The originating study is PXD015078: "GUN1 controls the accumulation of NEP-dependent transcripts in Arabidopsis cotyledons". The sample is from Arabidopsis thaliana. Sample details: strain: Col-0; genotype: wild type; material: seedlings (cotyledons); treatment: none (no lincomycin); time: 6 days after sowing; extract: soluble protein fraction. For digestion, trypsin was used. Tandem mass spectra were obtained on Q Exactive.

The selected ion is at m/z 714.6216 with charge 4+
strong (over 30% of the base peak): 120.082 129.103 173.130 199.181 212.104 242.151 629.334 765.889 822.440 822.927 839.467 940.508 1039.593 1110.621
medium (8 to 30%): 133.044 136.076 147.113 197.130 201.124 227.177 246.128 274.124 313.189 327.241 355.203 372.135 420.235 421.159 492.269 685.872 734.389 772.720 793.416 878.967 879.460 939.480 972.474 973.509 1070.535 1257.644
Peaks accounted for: 129.103 -> y_1-H2O; 133.044 -> C(cam) immonium; 147.113 -> y_1; 199.181 -> internal LI-CO; 201.124 -> y_2-NH3; 212.104 -> internal NP; 227.177 -> internal LI; 242.151 -> b_3; 246.128 -> internal IC[+57.0215]-CO; 274.124 -> internal IC[+57.0215]; 355.203 -> y_3; 372.135 -> internal PNC[+57.0215]; 420.235 -> y_7(2+); 421.159 -> internal C[+57.0215]LM[+15.9949]; 492.269 -> y_4; 629.334 -> y_5; 685.872 -> y_12(2+); 734.389 -> b_8-NH3; 765.889 -> y_13(2+); 772.720 -> y_20(3+); 822.440 -> y_14(2+); 839.467 -> y_7; 878.967 -> y_15(2+); 940.508 -> y_8; 1039.593 -> y_9; 1110.621 -> y_10; 1257.644 -> y_11
Proposed peptide: GALIANPNC[+57.0215]STIIC[+57.0215]LM[+15.9949]AVTPLHHHAK (high)
PTMs: carbamidomethylation on C9, carbamidomethylation on C14 and oxidation on M16
Precursor error: +5.9 ppm
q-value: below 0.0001
Measured neutral mass: 2854.457 Da